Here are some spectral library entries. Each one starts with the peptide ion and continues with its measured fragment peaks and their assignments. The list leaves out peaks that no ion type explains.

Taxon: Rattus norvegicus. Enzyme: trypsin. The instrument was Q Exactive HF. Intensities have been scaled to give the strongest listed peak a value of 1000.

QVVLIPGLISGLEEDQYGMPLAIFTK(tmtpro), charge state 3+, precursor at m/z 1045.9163
• 120.081;54 (Imm-F)
• 136.076;69 (Imm-Y)
• 200.140;59 (a2)
• 228.134;107 (b2)
• 268.166;49 (int IPG)
• 282.181;257 (int PLA)
• 305.215;40 (whole tag)
• 309.192;45 (b3-H2O)
• 310.175;61 (b3-NH3)
• 312.228;40 (int VVL)
• 327.203;220 (b3)
• 341.218;43 (y3-H2O²⁺)
• 381.250;42 (int LIPG)
• 395.266;106 (int PLAI)
• 422.276;74 (b4-H2O)
• 423.260;98 (b4-NH3)
• 440.287;381 (b4)
• 451.320;400 (y1)
• 468.282;37 (int PGLIS)
• 525.304;32 (int PGLISG)
• 535.361;53 (b5-H2O)
• 536.344;43 (b5-NH3)
• 552.368;651 (y2)
• 681.425;31 (y3-H2O)
• 699.437;743 (y3)
• 707.445;42 (b7)
• 812.521;407 (y4)
• 820.529;104 (b8)
• 883.558;281 (y5)
• 933.615;75 (b9)
• 996.642;46 (y6)
• 1075.684;38 (y7-H2O)
• 1093.695;1000 (y7)
• 1190.749;33 (b12)
• 1281.758;149 (y9)
• 1444.827;47 (y10)
Match confidence: very strong

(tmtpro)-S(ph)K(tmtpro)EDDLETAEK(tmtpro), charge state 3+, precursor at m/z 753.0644
• 305.214;291 (whole tag)
• 451.320;516 (y1)
• 468.294;47 (b3-H3PO4²⁺)
• 562.351;49 (y2-H2O)
• 580.362;329 (y2)
• 651.399;398 (y3)
• 863.478;68 (y5-H2O)
• 881.489;299 (y5)
• 994.575;448 (y6)
• 1050.608;409 (b4-H3PO4)
• 1091.587;85 (y7-H2O)
• 1109.601;287 (y7)
• 1148.585;115 (b4)
• 1165.635;1000 (b5-H3PO4)
• 1224.632;124 (y8)
• 1263.612;193 (b5)
• 1278.718;274 (b6-H3PO4)
• 1335.667;49 (y9-H2O)
• 1353.676;99 (y9)
• 1376.694;76 (b6)
• 1407.762;658 (b7-H3PO4)
• 1508.808;272 (b8-H3PO4)
• 1579.844;225 (b9-H3PO4)
• 1588.775;57 (b8-H2O)
• 1708.888;282 (b10-H3PO4)
• 1785.968;170 (y10)
Match confidence: very strong

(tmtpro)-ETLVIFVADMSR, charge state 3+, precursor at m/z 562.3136
• 120.081;506 (Imm-F)
• 158.092;31 (y1-NH3)
• 175.119;96 (y1)
• 185.165;23 (int LV-CO)
• 213.160;13 (int LV)
• 219.080;19 (int MS)
• 219.149;106 (int FV-CO)
• 233.165;64 (int IF-CO)
• 245.124;69 (y2-NH3)
• 247.144;38 (int FV)
• 261.160;47 (int IF)
• 262.151;31 (y2)
• 286.140;35 (int VAD)
• 305.214;16 (whole tag)
• 360.228;11 (int VIF)
• 375.181;14 (y3-H2O)
• 376.165;32 (y3-NH3)
• 393.191;281 (y3)
• 433.208;21 (int FVAD)
• 434.257;90 (b1)
• 491.192;19 (y4-NH3)
• 507.309;20 (a2)
• 508.218;151 (y4)
• 517.294;63 (b2-H2O)
• 535.305;323 (b2)
• 579.255;490 (y5)
• 620.394;112 (a3)
• 630.378;68 (b3-H2O)
• 648.389;859 (b3)
• 661.296;10 (y6-NH3)
• 678.324;456 (y6)
• 719.462;76 (a4)
• 747.457;1000 (b4)
• 807.382;14 (y7-H2O)
• 808.366;19 (y7-NH3)
• 825.392;635 (y7)
• 832.546;16 (a5)
• 860.541;302 (b5)
• 938.476;246 (y8)
• 1007.609;42 (b6)
• 1037.544;31 (y9)
Match confidence: very strong

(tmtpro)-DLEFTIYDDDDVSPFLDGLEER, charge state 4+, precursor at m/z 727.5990
• 120.081;736 (Imm-F)
• 136.076;453 (Imm-Y)
• 157.097;37 (int SP-CO)
• 158.092;26 (y1-NH3)
• 171.113;26 (int GL)
• 175.119;145 (y1)
• 185.092;36 (int SP)
• 187.108;41 (int VS)
• 187.144;58 (int TI-CO)
• 197.128;26 (int TI-H2O)
• 203.066;26 (int DD-CO)
• 215.139;29 (int TI)
• 217.134;171 (int PF-CO)
• 231.061;79 (int DD)
• 245.129;120 (int PF)
• 251.103;52 (int YD-CO)
• 279.098;73 (int YD)
• 302.135;29 (int DVS)
• 304.162;126 (y2)
• 305.215;40 (whole tag)
• 332.161;41 (int SPF)
• 346.088;133 (int DDD)
• 358.213;28 (int PFL)
• 394.125;53 (int YDD)
• 420.242;196 (b1)
• 433.205;66 (y3)
• 461.115;139 (int DDDD)
• 473.240;59 (int PFLD)
• 505.330;28 (a2)
• 509.152;72 (int YDDD)
• 533.326;239 (b2)
• 546.288;39 (y4)
• 603.310;618 (y5)
• 634.374;64 (a3)
• 662.369;996 (b3)
• 718.337;510 (y6)
• 781.442;81 (a4)
• 809.437;474 (b4)
• 831.421;497 (y7)
• 882.487;52 (a5)
• 892.474;800 (b5-H2O)
• 910.485;628 (b5)
• 978.488;325 (y8)
• 995.571;28 (a6)
• 1005.559;203 (b6-H2O)
• 1023.569;221 (b6)
• 1058.520;31 (y9-NH3)
• 1075.543;1000 (y9)
• 1144.564;38 (y10-H2O)
• 1162.575;505 (y10)
• 1186.632;50 (b7)
• 1261.645;86 (y11)
• 1376.672;46 (y12)
• 1646.738;26 (b11)
Match confidence: very strong

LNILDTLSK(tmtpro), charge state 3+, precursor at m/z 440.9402
• 173.128;10 (int LS-CO)
• 183.113;92 (int LS-H2O)
• 187.144;43 (int TL-CO)
• 189.087;17 (int DT-CO)
• 197.128;12 (int TL-H2O)
• 199.071;18 (int DT-H2O)
• 199.180;47 (int IL-CO)
• 200.139;150 (a2)
• 201.123;23 (int LS)
• 211.108;67 (b2-NH3)
• 215.139;23 (int TL)
• 217.082;56 (int DT)
• 226.164;14 (y1²⁺)
• 227.175;34 (int IL)
• 228.134;465 (b2)
• 229.118;33 (int LD)
• 284.160;34 (int TLS-H2O)
• 302.173;16 (int TLS)
• 305.214;75 (whole tag)
• 312.155;86 (int LDT-H2O)
• 313.223;15 (a3)
• 324.192;26 (b3-NH3)
• 330.166;78 (int LDT)
• 341.218;218 (b3)
• 342.202;34 (int ILD)
• 367.740;14 (y4-H2O²⁺)
• 443.250;28 (int ILDT)
• 451.320;543 (y1)
• 454.302;29 (b4)
• 456.245;32 (int NILD)
• 520.341;56 (y2-H2O)
• 538.352;1000 (y2)
• 569.329;27 (b5)
• 633.425;37 (y3-H2O)
• 651.436;42 (y3)
• 652.366;30 (b6-H2O)
• 653.345;16 (b6-NH3)
• 670.377;53 (b6)
• 734.473;25 (y4-H2O)
• 752.483;18 (y4)
• 783.468;32 (b7)
• 849.500;38 (y5-H2O)
• 867.510;24 (y5)
• 962.584;16 (y6-H2O)
Match confidence: very strong